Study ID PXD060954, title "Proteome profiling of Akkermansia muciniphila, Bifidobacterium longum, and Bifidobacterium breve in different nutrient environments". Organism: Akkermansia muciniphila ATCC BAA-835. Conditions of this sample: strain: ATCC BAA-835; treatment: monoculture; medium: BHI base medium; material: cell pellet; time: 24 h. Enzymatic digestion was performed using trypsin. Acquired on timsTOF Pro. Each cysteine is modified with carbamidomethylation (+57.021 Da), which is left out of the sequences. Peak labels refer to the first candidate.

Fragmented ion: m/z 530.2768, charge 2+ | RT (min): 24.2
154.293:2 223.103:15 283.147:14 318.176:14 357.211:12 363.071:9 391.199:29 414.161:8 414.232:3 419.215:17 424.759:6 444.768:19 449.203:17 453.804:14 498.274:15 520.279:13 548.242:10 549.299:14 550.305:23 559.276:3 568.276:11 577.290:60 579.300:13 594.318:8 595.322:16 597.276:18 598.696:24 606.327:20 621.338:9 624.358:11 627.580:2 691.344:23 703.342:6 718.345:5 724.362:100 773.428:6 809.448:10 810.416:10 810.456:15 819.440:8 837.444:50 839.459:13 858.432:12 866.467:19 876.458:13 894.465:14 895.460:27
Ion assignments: b6 (724.362) | b5 (577.290) | b7 (837.444) | a8 (866.467) | internal DLGY (449.203) | y2 (223.103) | b8 (894.465) | a5 (549.299) | b8-H2O (876.458) | b3 (357.211) | a7 (809.448) | b7-H2O (819.440) | y6 (703.342) | b4 (414.232)
Likeliest peptide: KDLGYFLGF
Reliability: 99%
Alternatives: n/a
Modifications: none
Molecular formula: C53H74N10O13
Share of listed intensity explained: 44%
Cleavages seen: 6 of 8
From protein: Peptidyl-prolyl cis-trans isomerase (Amuc_1282, B2URM2)
Residues: 50-58
Species: Akkermansia muciniphila
Precursor neutral mass: 1058.539 Da
Specificity: one end was not made by the enzyme